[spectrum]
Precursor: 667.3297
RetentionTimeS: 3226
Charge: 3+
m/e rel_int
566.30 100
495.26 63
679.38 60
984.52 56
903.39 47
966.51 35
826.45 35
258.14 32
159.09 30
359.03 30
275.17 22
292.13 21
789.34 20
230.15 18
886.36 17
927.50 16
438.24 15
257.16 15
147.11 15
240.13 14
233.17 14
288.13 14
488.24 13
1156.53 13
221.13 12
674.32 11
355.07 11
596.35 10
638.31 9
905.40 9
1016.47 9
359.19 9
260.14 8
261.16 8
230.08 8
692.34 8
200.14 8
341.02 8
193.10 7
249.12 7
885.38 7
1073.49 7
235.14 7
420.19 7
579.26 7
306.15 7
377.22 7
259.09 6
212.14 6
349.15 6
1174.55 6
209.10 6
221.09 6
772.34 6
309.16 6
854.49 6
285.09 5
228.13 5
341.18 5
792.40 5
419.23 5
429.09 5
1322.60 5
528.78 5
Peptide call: TKEEWDNIGTFLAGYQK 0.99
Theoretical neutral mass: 1998.9687 Da
Precursor mass error: -0.7 ppm
Measured neutral mass: 1998.967 Da
Identified fragments:
147.11: y1+
159.09: Imm-W
193.10: internal GY-CO
200.14: internal NI-CO
212.14: b2-H2O+
221.09: internal GY
221.13: internal TF-CO
228.13: internal NI
230.08: internal DN
230.15: b2+
233.17: internal FL-CO
249.12: internal TF
257.16: y2-H2O+
258.14: y2-NH3+
259.09: internal EE
261.16: internal FL
275.17: y2+
288.13: internal GTF-H2O
292.13: internal YQ
306.15: internal GTF
341.18: b3-H2O+
349.15: internal GYQ
359.19: b3+
419.23: internal IGTF
420.19: internal AGYQ
438.24: y3+
488.24: b4+
495.26: y4+
566.30: y5+
579.26: b10-NH3++
674.32: b5+
679.38: y6+
789.34: b6+
826.45: y7+
885.38: b7-H2O+
886.36: b7-NH3+
903.39: b7+
927.50: y8+
966.51: y9-H2O+
984.52: y9+
1016.47: b8+
1073.49: b9+
1156.53: b10-H2O+
1174.55: b10+

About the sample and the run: Sampled organism(s): Fusarium graminearum. Recorded for this sample: extract: stress granule-enriched fraction. The peptides come from proteins digested with trypsin. Measured on Q Exactive.